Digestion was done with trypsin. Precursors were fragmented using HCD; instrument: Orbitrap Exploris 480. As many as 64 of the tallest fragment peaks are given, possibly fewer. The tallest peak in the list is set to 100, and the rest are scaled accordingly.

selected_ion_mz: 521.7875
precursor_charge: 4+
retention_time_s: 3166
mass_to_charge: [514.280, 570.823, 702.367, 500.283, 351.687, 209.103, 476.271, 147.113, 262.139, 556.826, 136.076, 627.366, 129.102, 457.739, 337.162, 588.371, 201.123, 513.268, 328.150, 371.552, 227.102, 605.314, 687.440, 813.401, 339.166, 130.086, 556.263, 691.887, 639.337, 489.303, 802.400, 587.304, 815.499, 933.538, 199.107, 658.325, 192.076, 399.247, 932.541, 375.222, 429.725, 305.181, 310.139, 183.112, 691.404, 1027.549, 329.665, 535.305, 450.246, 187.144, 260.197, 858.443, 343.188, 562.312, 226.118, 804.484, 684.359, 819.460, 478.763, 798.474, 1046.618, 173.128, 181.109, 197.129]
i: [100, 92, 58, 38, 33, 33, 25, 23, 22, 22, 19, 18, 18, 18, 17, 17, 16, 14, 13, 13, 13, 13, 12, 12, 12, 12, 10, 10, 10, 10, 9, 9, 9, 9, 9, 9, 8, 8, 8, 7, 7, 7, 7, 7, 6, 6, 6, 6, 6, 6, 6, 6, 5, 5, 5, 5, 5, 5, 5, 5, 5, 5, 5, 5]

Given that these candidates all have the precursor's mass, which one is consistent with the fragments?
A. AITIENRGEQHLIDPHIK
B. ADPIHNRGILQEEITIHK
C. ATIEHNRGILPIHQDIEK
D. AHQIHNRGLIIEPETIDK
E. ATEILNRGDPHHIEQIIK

D, i.e. AHQIHNRGLIIEPETIDK.

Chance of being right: 99%
Peak annotations: 129.102 y1-H2O | 130.086 y1-NH3 | 147.113 y1 | 181.109 a2 | 199.107 int. EP-CO | 209.103 b2 | 227.102 int. EP | 262.139 y2 | 310.139 int. PET-H2O | 328.150 int. PET | 337.162 b3 | 343.188 b9+++ | 351.687 y6++ | 375.222 y3 | 450.246 b4 | 457.739 b8++ | 476.271 y4 | 514.280 b9++ | 556.263 int. PETID | 562.312 b10-NH3++ | 570.823 b10++ | 587.304 b5 | 605.314 y5 | 627.366 b11++ | 684.359 y6-H2O | 691.887 b12++ | 702.367 y6 | 813.401 y7-H2O | 1027.549 b9